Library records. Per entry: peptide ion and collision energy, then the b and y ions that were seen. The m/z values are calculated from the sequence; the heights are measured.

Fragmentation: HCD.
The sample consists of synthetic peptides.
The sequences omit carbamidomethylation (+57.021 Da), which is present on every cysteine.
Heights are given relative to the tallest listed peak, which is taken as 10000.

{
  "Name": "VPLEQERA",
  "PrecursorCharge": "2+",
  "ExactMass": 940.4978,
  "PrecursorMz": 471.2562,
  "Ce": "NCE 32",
  "peaks": {"197.128": [800, "b2"], "246.156": [400, "y2"], "310.213": [100, "b3"], "373.196": [100, "y6 2+"], "375.199": [400, "y3"], "421.722": [10000, "y7 2+"], "503.257": [1801, "y4"], "632.300": [6602, "y5"], "745.384": [7100, "y6"], "842.437": [3401, "y7"]}
}

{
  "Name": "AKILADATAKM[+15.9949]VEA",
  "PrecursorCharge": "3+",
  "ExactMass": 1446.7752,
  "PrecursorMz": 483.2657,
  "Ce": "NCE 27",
  "peaks": {"200.139": [6768, "b2"], "219.098": [1010, "y2"], "306.689": [1414, "b6 2+"], "313.223": [2727, "b3"], "318.166": [202, "y3"], "342.208": [1818, "b7 2+"], "383.194": [1010, "y7 2+"], "392.732": [1212, "b8 2+"], "426.307": [3030, "b4"], "428.250": [404, "b9 2+"], "492.298": [909, "b10 2+"], "497.345": [3535, "b5"], "565.816": [5859, "b11 2+"], "593.296": [3940, "y5"], "612.372": [7173, "b6"], "615.350": [10000, "b12 2+"], "664.333": [4243, "y6"], "679.871": [3838, "b13 2+"], "683.409": [6362, "b7"], "765.381": [2122, "y7"], "784.456": [1818, "b8"], "836.418": [505, "y8"], "855.493": [1718, "b9"], "983.588": [4646, "b10"]}
}

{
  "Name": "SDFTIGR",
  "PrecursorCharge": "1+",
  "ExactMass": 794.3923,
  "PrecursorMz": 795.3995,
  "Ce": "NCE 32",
  "peaks": {"175.119": [1700, "y1"], "203.066": [200, "b2"], "232.140": [600, "y2"], "345.224": [500, "y3"], "350.135": [1300, "b3"], "446.272": [300, "y4"], "451.182": [2300, "b4"], "564.266": [200, "b5"], "593.341": [10000, "y5"]}
}

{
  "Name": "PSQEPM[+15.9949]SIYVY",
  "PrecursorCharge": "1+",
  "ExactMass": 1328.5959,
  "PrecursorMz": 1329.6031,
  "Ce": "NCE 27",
  "peaks": {"313.151": [800, "b3"], "442.193": [5000, "b4"], "539.246": [800, "b5"], "686.281": [2700, "b6"], "773.313": [3201, "b7"], "886.398": [8501, "b8"], "888.417": [10000, "y7"], "1017.460": [500, "y8"], "1049.461": [6201, "b9"], "1145.518": [300, "y9"], "1148.529": [6899, "b10"], "1232.550": [100, "y10"]}
}

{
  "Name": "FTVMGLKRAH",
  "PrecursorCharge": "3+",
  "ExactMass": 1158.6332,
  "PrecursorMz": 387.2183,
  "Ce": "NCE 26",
  "peaks": {"156.077": [5098, "y1"], "227.114": [500, "y2"], "249.123": [1100, "b2"], "312.701": [200, "y5 2+"], "341.211": [1400, "y6 2+"], "383.215": [500, "y3"], "406.732": [4600, "y7 2+"], "456.266": [7900, "y8 2+"], "502.789": [200, "b9 2+"], "506.790": [10000, "y9 2+"], "511.310": [800, "y4"], "624.394": [200, "y5"], "681.415": [2000, "y6"], "812.456": [1300, "y7"]}
}

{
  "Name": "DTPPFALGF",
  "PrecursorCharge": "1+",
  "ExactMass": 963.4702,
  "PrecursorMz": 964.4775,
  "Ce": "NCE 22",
  "peaks": {"558.256": [400, "b5"], "629.293": [2500, "b6"], "651.350": [300, "y6"], "742.377": [5098, "b7"], "748.403": [10000, "y7"], "799.398": [1400, "b8"]}
}

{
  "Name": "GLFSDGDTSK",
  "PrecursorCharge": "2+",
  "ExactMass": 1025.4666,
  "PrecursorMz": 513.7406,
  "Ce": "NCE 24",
  "peaks": {"147.113": [200, "y1"], "171.113": [2600, "b2"], "234.145": [200, "y2"], "318.181": [1200, "b3"], "335.193": [400, "y3"], "405.213": [400, "b4"], "428.688": [6299, "y8 2+"], "485.230": [200, "y9 2+"], "507.241": [1400, "y5"], "622.268": [3101, "y6"], "692.289": [200, "b7"], "709.300": [8599, "y7"], "856.368": [10000, "y8"]}
}

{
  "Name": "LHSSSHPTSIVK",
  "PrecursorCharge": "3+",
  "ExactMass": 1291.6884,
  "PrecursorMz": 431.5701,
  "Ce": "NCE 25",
  "peaks": {"147.113": [2300, "y1"], "246.181": [500, "y2"], "251.150": [4600, "b2"], "322.703": [6099, "y6 2+"], "325.156": [1500, "b6 2+"], "338.182": [200, "b3"], "391.232": [600, "y7 2+"], "424.206": [300, "b8 2+"], "425.214": [100, "b4"], "434.748": [400, "y8 2+"], "446.297": [500, "y4"], "467.723": [1400, "b9 2+"], "478.264": [500, "y9 2+"], "512.246": [500, "b5"], "521.780": [10000, "y10 2+"], "524.265": [1200, "b10 2+"], "547.345": [800, "y5"], "573.799": [900, "b11 2+"], "590.309": [1801, "y11 2+"], "644.398": [4700, "y6"], "649.305": [1100, "b6"], "781.457": [100, "y7"], "1047.522": [200, "b10"]}
}

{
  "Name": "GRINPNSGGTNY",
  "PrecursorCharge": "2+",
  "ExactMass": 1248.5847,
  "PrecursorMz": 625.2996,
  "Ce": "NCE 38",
  "peaks": {"182.081": [2400, "y1"], "214.130": [1899, "b2"], "296.124": [1700, "y2"], "326.680": [300, "b6 2+"], "327.214": [800, "b3"], "370.196": [600, "b7 2+"], "397.172": [100, "y3"], "398.707": [300, "b8 2+"], "427.217": [400, "b9 2+"], "441.257": [10000, "b4"], "477.741": [100, "b10 2+"], "538.310": [600, "b5"], "652.353": [3899, "b6"], "739.385": [1700, "b7"], "796.406": [1899, "b8"], "853.427": [2500, "b9"], "954.475": [1400, "b10"], "1068.518": [1100, "b11"]}
}

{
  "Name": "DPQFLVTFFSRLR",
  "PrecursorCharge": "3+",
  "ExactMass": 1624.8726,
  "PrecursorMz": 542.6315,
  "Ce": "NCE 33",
  "peaks": {"175.119": [600, "y1"], "213.087": [800, "b2"], "288.203": [100, "y2"], "341.146": [900, "b3"], "413.240": [300, "y6 2+"], "463.764": [2100, "y7 2+"], "488.214": [300, "b4"], "513.298": [3999, "y8 2+"], "569.840": [5698, "y9 2+"], "601.298": [100, "b5"], "643.374": [10000, "y10 2+"], "678.405": [200, "y5"], "707.404": [5098, "y11 2+"], "755.930": [200, "y12 2+"], "825.473": [200, "y6"], "926.521": [300, "y7"], "1025.589": [200, "y8"]}
}

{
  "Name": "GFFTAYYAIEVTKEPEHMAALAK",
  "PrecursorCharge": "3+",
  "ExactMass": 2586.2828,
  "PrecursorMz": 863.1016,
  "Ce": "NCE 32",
  "peaks": {"147.113": [3845, "y1"], "205.097": [5771, "b2"], "218.150": [2115, "y2"], "352.166": [3845, "b3"], "453.213": [3076, "b4"], "524.250": [1731, "b5"], "741.408": [2307, "y7"], "777.403": [2693, "y14 2+"], "833.945": [1923, "y15 2+"], "869.464": [5000, "y16 2+"], "870.450": [5576, "y8"], "923.949": [2115, "b16 2+"], "950.995": [7114, "y17 2+"], "967.503": [10000, "y9"], "1032.527": [5962, "y18 2+"], "1068.046": [4614, "y19 2+"], "1096.546": [3845, "y10"], "1118.570": [4807, "y20 2+"], "1192.104": [2115, "y21 2+"], "1224.641": [3655, "y11"], "1325.688": [2886, "y12"], "1424.757": [3076, "y13"], "1553.799": [2886, "y14"]}
}

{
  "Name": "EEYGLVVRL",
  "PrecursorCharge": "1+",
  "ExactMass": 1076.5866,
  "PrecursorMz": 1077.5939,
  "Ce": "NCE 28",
  "peaks": {"479.177": [900, "b4"], "592.261": [2000, "b5"], "691.330": [2200, "b6"], "790.398": [1400, "b7"], "819.509": [10000, "y7"], "946.499": [3601, "b8"], "948.551": [4299, "y8"]}
}

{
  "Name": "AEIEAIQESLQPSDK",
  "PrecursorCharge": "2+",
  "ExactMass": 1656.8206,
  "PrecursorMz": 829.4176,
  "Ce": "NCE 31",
  "peaks": {"147.113": [300, "y1"], "201.087": [1200, "b2"], "262.140": [600, "y2"], "314.171": [1600, "b3"], "349.172": [600, "y3"], "443.214": [1100, "b4"], "446.225": [10000, "y4"], "514.251": [2300, "b5"], "574.283": [800, "y5"], "627.335": [600, "b6"], "687.367": [600, "y6"], "755.393": [400, "b7"], "774.399": [1600, "y7"], "884.436": [400, "b8"], "903.442": [1899, "y8"], "971.468": [200, "b9"], "1031.500": [2700, "y9"], "1144.584": [1801, "y10"], "1212.611": [100, "b11"], "1215.622": [1200, "y11"], "1344.664": [600, "y12"]}
}